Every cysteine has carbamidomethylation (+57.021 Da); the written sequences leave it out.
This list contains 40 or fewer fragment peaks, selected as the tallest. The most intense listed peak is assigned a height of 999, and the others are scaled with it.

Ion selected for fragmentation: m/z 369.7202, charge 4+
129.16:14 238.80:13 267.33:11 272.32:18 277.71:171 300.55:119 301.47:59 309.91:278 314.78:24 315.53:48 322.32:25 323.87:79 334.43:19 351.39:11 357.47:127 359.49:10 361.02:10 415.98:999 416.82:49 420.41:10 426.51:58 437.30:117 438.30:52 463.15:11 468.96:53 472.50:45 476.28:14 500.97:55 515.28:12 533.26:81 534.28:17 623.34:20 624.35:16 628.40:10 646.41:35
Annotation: 415.98 y(7)^2, 277.71 y(7)^3, 500.97 y(9)^2 +GI, 426.51 y(11)^3 +FE, 533.26 b(5), 646.41 b(6) +I, 323.87 b(6)^2, 357.47 y(6)-H2O^2, 314.78 b(6)-H2O^2, 534.28 b(5)+i
ID: AKFEGIVESLVKR (prob. 99%)
PTMs: none
Calculated mass: 1474.8508 Da
Mass error: +0.6 ppm
Matched intensity: 61%
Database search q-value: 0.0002
Observed mass: 1474.852 Da
Residues the ladder does not order: A1-K2, F3-E4, V7-R13

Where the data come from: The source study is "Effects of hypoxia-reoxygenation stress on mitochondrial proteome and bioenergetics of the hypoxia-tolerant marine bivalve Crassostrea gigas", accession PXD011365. The specimen is from Magallana gigas. Sample details: material: gill mitochondria; extract: phosphoprotein-enriched mitochondrial proteins. Enzyme: trypsin. Fragment tolerance: 0.5 m/z.